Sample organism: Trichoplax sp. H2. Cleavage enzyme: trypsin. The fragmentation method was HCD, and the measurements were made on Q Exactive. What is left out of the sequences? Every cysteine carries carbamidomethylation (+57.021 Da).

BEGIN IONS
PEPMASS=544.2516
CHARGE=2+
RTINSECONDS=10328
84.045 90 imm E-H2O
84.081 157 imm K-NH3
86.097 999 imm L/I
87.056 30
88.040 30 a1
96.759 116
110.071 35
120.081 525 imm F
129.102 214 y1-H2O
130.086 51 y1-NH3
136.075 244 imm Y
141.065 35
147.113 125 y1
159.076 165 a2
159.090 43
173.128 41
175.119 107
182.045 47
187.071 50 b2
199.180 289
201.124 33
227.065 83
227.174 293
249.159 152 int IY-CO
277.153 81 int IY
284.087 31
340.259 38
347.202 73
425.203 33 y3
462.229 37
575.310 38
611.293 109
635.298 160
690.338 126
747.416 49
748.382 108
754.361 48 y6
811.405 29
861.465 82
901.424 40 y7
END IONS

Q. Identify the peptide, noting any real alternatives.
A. DAFSEIYDK
Probability correct: 98%

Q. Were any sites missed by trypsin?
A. No, none.